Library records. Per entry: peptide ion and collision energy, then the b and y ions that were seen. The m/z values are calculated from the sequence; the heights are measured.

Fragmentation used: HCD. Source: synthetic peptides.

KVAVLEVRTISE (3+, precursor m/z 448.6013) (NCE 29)
[148.060,100] (y1), [228.171,9] (b2), [235.092,59] (y2), [299.208,6] (b3), [320.705,2] (b6(2+)), [398.276,36] (b4),
[417.222,6] (y7(2+)), [498.814,38] (b9(2+)), [511.360,19] (b5), [555.356,38] (b10(2+)), [598.872,37] (b11(2+)), [605.325,16] (y5),
[640.403,15] (b6), [704.394,26] (y6), [833.436,15] (y7), [996.620,3] (b9)

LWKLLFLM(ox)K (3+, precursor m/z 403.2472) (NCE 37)
[147.113,39] (y1), [294.148,100] (y2), [300.171,15] (b2), [407.232,54] (y3), [428.266,35] (b3), [541.350,28] (b4),
[554.301,34] (y4), [654.434,3] (b5), [667.385,21] (y5), [780.469,21] (y6), [908.564,6] (y7)

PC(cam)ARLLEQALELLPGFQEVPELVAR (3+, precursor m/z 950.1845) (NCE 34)
[175.119,46] (y1), [458.309,11] (y4), [484.753,15] (b8(2+)), [520.271,38] (b9(2+)), [576.813,54] (b10(2+)), [641.335,22] (b11(2+)),
[671.362,34] (y12(2+)), [684.404,75] (y6), [711.397,10] (b6), [727.904,11] (y13(2+)), [783.472,31] (y7), [912.515,29] (y8),
[1040.573,27] (y9), [1152.619,23] (b10), [1187.642,12] (y10), [1244.663,19] (y11), [1341.716,100] (y12), [1394.746,44] (b12),
[1507.830,22] (b13)

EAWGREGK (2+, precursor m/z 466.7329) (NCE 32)
[147.113,25] (y1), [201.087,12] (b2), [204.134,19] (y2), [273.653,3] (y5(2+)), [366.693,36] (y6(2+)), [402.212,34] (y7(2+)),
[546.299,95] (y5), [729.331,9] (b6), [732.379,100] (y6), [786.353,14] (b7), [803.416,9] (y7)

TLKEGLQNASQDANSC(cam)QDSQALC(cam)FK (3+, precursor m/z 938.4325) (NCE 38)
[147.113,23] (y1), [215.139,11] (b2), [294.181,53] (y2), [343.234,5] (b3), [385.724,2] (b7(2+)), [442.745,3] (b8(2+)),
[454.212,100] (y3), [472.277,14] (b4), [478.264,2] (b9(2+)), [529.298,8] (b5), [567.296,40] (y4), [638.333,39] (y5),
[642.382,11] (b6), [766.392,8] (y6), [770.441,9] (b7), [853.424,21] (y7), [884.484,7] (b8), [955.521,6] (b9),
[968.451,20] (y8), [1042.553,2] (b10), [1096.509,9] (y9), [1256.540,6] (y10), [1285.638,3] (b12), [1343.572,5] (y11),
[1457.615,3] (y12), [1643.679,1] (y14)

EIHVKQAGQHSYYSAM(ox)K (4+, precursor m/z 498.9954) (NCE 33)
[147.113,45] (y1), [240.134,4] (b4(2+)), [243.134,8] (b2), [294.148,47] (y2), [308.144,7] (y5(2+)), [365.185,37] (y3),
[376.868,7] (b10(3+)), [380.193,58] (b3), [389.676,4] (y6(2+)), [405.879,5] (b11(3+)), [432.240,7] (b8(2+)), [452.217,100] (y4),
[479.261,26] (b4), [496.270,6] (b9(2+)), [501.721,27] (y8(2+)), [505.573,9] (y13(3+)), [538.596,9] (y14(3+)), [564.799,13] (b10(2+)),
[584.283,32] (y15(3+)), [594.261,26] (y10(2+)), [607.356,9] (b5), [608.315,14] (b11(2+)), [615.281,100] (y5), [616.290,32] (b16(3+)),
[629.780,34] (y11(2+)), [689.847,6] (b12(2+)), [693.809,12] (y12(2+)), [757.856,19] (y13(2+)), [771.378,6] (b13(2+)), [778.344,30] (y6),
[807.391,9] (y14(2+)), [814.894,5] (b14(2+)), [865.376,30] (y7), [991.532,3] (b9), [1002.435,8] (y8)

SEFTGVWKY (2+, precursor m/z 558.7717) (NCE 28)
[182.081,19] (y1), [217.082,100] (b2), [310.176,30] (y2), [364.150,17] (b3), [450.734,13] (y7(2+)), [465.198,10] (b4),
[468.235,1] (b8(2+)), [496.255,31] (y3), [515.256,1] (y8(2+)), [522.219,4] (b5), [595.324,5] (y4), [621.288,10] (b6),
[652.345,44] (y5), [753.393,50] (y6), [807.367,8] (b7), [900.461,88] (y7), [935.462,3] (b8), [1029.504,2] (y8)

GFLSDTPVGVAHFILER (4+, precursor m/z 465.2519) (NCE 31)
[175.119,29] (y1), [205.097,50] (b2), [304.162,12] (y2), [318.181,8] (b3), [407.732,48] (y6(2+)), [413.240,20] (y11(3+)),
[417.246,35] (y3), [443.251,27] (y7(2+)), [492.785,5] (y8(2+)), [521.296,100] (y9(2+)), [530.330,53] (y4), [570.830,46] (y10(2+)),
[591.301,11] (b12(2+)), [619.356,52] (y11(2+)), [677.398,91] (y5), [814.457,38] (y6), [885.494,45] (y7), [984.562,7] (y8),
[1041.584,44] (y9), [1140.652,18] (y10), [1237.705,6] (y11)

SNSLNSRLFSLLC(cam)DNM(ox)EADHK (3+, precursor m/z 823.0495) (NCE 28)
[147.113,12] (y1), [202.082,42] (b2), [284.172,46] (y2), [289.114,23] (b3), [399.199,14] (y3), [402.198,5] (b4),
[430.682,16] (y7(2+)), [436.733,5] (b8(2+)), [470.236,17] (y4), [488.195,8] (y8(2+)), [510.267,8] (b9(2+)), [516.241,3] (b5),
[553.783,22] (b10(2+)), [568.211,47] (y9(2+)), [599.278,15] (y5), [610.325,23] (b11(2+)), [624.753,30] (y10(2+)), [666.867,11] (b12(2+)),
[681.295,10] (y11(2+)), [724.811,11] (y12(2+)), [746.314,11] (y6), [759.374,12] (b7), [798.345,5] (y13(2+)), [804.396,6] (b14(2+)),
[854.887,5] (y14(2+)), [860.357,22] (y7), [872.458,17] (b8), [934.935,6] (b16(2+)), [975.384,43] (y8), [999.456,4] (b17(2+)),
[1019.527,28] (b9), [1033.475,35] (y17(2+)), [1090.017,16] (y18(2+)), [1106.559,35] (b10), [1133.533,35] (y19(2+)), [1135.414,100] (y9),
[1219.643,55] (b11), [1248.498,30] (y10), [1332.727,33] (b12), [1361.582,5] (y11), [1448.615,7] (y12), [1607.785,5] (b14)

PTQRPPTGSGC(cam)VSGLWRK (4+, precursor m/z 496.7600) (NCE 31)
[147.113,11] (y1), [199.108,17] (b2), [242.137,3] (b4(2+)), [290.664,3] (b5(2+)), [301.692,6] (y4(2+)), [303.214,6] (y2),
[327.166,3] (b3), [330.203,22] (y5(2+)), [373.719,42] (y6(2+)), [389.714,3] (b7(2+)), [423.253,9] (y7(2+)), [461.741,5] (b9(2+)),
[483.267,13] (b4), [489.293,39] (y3), [490.251,28] (b10(2+)), [501.258,4] (y14(3+)), [503.269,7] (y8(2+)), [531.779,6] (y9(2+)),
[570.267,80] (b11(2+)), [575.295,9] (y10(2+)), [595.977,50] (y16(3+)), [602.377,10] (y4), [619.801,10] (b12(2+)), [629.660,92] (y17(3+)),
[659.399,69] (y5), [691.828,7] (b14(2+)), [746.431,100] (y6), [751.383,12] (y14(2+)), [778.421,4] (b7), [845.499,13] (y7),
[979.496,5] (b10), [1005.530,3] (y8)

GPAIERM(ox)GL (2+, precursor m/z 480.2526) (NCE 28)
[132.102,3] (y1), [155.081,62] (b2), [189.123,4] (y2), [226.119,71] (b3), [336.159,3] (y3), [339.203,10] (b4),
[367.697,3] (y6(2+)), [386.195,3] (b7(2+)), [403.215,2] (y7(2+)), [414.705,2] (b8(2+)), [451.742,39] (y8(2+)), [468.245,2] (b5),
[492.260,22] (y4), [621.302,100] (y5), [624.346,5] (b6), [734.387,77] (y6), [771.382,4] (b7), [805.424,94] (y7),
[828.403,5] (b8), [902.476,1] (y8)

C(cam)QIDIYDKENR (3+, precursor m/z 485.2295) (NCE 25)
[175.119,3] (y1), [273.653,9] (y4(2+)), [289.096,25] (b2), [289.162,8] (y2), [331.167,7] (y5(2+)), [402.181,5] (b3),
[412.698,19] (y6(2+)), [418.204,11] (y3), [469.241,40] (y7(2+)), [517.208,12] (b4), [518.742,1] (b8(2+)), [526.754,51] (y8(2+)),
[546.299,10] (y4), [583.296,100] (y9(2+)), [630.292,7] (b5), [640.285,1] (b10(2+)), [647.325,10] (y10(2+)), [661.326,19] (y5),
[793.355,1] (b6), [824.390,10] (y6), [908.382,1] (b7), [937.474,1] (y7), [1052.501,2] (y8)

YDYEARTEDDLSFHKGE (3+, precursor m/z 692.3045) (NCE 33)
[148.060,25] (y1), [205.082,5] (y2), [235.622,5] (y4(2+)), [279.098,92] (b2), [309.156,6] (y5(2+)), [333.177,79] (y3),
[352.672,17] (y6(2+)), [409.214,14] (y7(2+)), [442.161,7] (b3), [466.727,4] (y8(2+)), [470.236,56] (y4), [524.241,6] (y9(2+)),
[617.304,22] (y5), [629.747,5] (b10(2+)), [704.336,44] (y6), [717.336,6] (y12(2+)), [752.855,44] (y13(2+)), [817.376,42] (y14(2+)),
[898.908,100] (y15(2+)), [932.447,10] (y8), [956.421,86] (y16(2+)), [1047.474,6] (y9), [1143.459,9] (b9), [1258.486,32] (b10)

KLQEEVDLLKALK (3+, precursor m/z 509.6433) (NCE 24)
[147.113,32] (y1), [230.168,4] (y4(2+)), [242.186,14] (b2), [260.197,6] (y2), [286.710,13] (y5(2+)), [314.669,9] (b5(2+)),
[331.234,18] (y3), [343.252,73] (y6(2+)), [364.203,4] (b6(2+)), [370.245,10] (b3), [400.766,31] (y7(2+)), [421.716,9] (b7(2+)),
[450.300,29] (y8(2+)), [459.329,44] (y4), [478.258,4] (b8(2+)), [499.287,12] (b4), [514.821,10] (y9(2+)), [534.800,2] (b9(2+)),
[572.413,50] (y5), [579.342,15] (y10(2+)), [598.848,3] (b10(2+)), [628.330,59] (b5), [634.366,48] (b11(2+)), [643.372,45] (y11(2+)),
[685.497,22] (y6), [690.909,37] (b12(2+)), [699.914,100] (y12(2+)), [727.398,16] (b6), [800.524,37] (y7), [842.425,57] (b7),
[899.592,5] (y8), [955.509,19] (b8), [1028.635,2] (y9), [1068.594,12] (b9), [1157.678,5] (y10)